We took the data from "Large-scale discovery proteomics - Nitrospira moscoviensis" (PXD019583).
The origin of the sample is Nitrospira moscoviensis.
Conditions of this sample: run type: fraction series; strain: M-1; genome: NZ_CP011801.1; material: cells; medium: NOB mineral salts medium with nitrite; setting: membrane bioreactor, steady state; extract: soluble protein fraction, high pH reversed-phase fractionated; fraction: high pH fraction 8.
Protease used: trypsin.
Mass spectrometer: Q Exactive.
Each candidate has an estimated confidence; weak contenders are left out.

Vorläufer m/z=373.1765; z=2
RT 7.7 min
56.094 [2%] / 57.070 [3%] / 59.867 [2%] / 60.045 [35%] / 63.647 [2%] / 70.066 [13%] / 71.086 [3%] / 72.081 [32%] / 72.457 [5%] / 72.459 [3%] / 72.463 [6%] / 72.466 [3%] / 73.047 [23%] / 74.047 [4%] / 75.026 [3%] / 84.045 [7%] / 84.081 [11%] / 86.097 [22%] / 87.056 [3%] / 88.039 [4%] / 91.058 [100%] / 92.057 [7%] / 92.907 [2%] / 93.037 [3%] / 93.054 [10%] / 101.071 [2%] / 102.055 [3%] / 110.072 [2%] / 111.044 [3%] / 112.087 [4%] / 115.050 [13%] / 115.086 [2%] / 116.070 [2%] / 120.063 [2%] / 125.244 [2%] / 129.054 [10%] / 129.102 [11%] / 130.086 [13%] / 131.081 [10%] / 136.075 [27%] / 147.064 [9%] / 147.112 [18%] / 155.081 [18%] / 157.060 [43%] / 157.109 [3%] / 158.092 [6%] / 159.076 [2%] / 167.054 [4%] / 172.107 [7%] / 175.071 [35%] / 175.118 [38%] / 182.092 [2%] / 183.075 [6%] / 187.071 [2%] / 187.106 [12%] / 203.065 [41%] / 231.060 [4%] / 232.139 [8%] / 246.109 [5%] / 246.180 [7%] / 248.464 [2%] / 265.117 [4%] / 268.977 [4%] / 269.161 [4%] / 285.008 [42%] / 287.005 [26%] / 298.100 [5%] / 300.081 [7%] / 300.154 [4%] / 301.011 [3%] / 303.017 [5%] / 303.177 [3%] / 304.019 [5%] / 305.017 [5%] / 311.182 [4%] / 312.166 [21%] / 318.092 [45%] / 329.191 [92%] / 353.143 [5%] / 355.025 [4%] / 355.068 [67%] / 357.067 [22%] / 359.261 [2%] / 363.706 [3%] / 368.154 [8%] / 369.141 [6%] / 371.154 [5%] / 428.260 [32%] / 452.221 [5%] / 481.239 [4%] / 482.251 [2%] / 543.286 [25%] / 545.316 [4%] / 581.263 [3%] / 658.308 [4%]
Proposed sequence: SDDVPGR
Conf.: 99%
Modified residues: none
Molecular formula: C29H48N10O13
Theoretical neutral mass: 744.3402 Da
Precursor mass error: -2.4 ppm
Matched intensity: 38%
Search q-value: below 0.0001
Residues the ladder does not order: none
Interpreted peaks: y3 329.191, b3 318.092, b2 203.065, y1 175.118, a1 60.045, a2 175.071, y4 428.260, imm(V) 72.081, y5 543.286, y3-NH3 312.166, imm(P) 70.066, y2 232.139, b3-H2O 300.081, y1-NH3 158.092, imm(D) 88.039, imm(R-NH3) 112.087, y6 658.308, y3-H2O 311.182, y1-H2O 157.109